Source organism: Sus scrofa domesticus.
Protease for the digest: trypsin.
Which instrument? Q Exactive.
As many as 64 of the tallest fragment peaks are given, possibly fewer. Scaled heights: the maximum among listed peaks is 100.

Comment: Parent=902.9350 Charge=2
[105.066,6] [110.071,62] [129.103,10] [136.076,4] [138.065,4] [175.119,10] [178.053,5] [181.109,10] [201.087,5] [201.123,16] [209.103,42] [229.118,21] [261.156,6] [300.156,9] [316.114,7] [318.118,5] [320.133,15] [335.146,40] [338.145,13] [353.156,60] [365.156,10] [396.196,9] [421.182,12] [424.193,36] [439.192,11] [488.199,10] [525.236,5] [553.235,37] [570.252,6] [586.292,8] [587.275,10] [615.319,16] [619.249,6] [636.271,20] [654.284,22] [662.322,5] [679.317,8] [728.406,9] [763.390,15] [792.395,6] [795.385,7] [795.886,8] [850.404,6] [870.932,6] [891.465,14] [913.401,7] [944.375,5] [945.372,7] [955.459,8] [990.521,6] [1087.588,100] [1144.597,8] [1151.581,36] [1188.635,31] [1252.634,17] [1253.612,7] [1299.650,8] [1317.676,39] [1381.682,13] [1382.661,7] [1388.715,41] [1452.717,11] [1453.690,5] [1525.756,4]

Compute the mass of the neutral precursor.
1803.855 Da, where the mass equals 2 times (m/z − 1.00728).

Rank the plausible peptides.
SQHAETPVYLGATAGM[Oxidation]R - 0.99

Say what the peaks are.
y1 175.12
y7 679.32
y8 792.40
y9 955.46
y11 1151.58
y12 1252.63
y13 1381.68
y14 1452.72
y15++ 795.39
b3 353.16
b4 424.19
b5 553.24
b6 654.28
b8 850.40
y7-CH4SO 615.32
y8-CH4SO 728.41
y9-CH4SO 891.47
y11-CH4SO 1087.59
y12-CH4SO 1188.64
y13-CH4SO 1317.68
y14-CH4SO 1388.72
y15-CH4SO++ 763.39
b3-H2O 335.15
b6-H2O 636.27
a4 396.20
a5 525.24
precursor-CH4SO++ 870.93
internal HAE-H2O 320.13
internal HAE 338.15
internal HAET 439.19
imm. H 110.07
imm. Y 136.08
y15++ isotope 795.89

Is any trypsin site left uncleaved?
Missed sites: 0.

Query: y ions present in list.
y1, y7, y8, y9, y11, y12, y13, y14 and y15.